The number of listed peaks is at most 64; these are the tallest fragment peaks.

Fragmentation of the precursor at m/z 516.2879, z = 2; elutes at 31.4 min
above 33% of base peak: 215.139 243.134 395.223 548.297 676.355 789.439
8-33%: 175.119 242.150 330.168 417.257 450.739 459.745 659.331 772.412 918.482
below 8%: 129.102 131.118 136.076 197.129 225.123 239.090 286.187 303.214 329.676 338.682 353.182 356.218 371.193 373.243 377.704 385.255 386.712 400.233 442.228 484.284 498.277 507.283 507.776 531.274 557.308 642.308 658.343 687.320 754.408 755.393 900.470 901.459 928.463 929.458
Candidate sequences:
1. LELQMNKR	99%
Mods: none; Chemical formula: C43H78N14O13S; Calculated mass: 1030.5593 Da; Precursor error: +1.8 ppm; Intensity explained: 92%; Bonds covered: 7 of 7; Neutral mass: 1030.561 Da; Residues the ladder does not order: none
What each peak is:
ion	m/z
y1	175.119
a2	215.139
b2-H2O	225.123
internal LQ	242.150
b2	243.134
y2-NH3	286.187
y2	303.214
y5-NH3++	330.168
y5++	338.682
internal ELQ-H2O	353.182
b3	356.218
internal ELQ	371.193
y6-NH3++	386.712
y6++	395.223
y3-NH3	400.233
y3	417.257
y7-H2O++	450.739
y7++	459.745
precursor-H2O++	507.283
precursor-NH3++	507.776
y4-NH3	531.274
y4	548.297
y5-NH3	659.331
y5	676.355
y6-NH3	772.412
y6	789.439
y7-H2O	900.470
y7-NH3	901.459
y7	918.482

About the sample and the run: The sample is from Homo sapiens. Fragmentation used: HCD.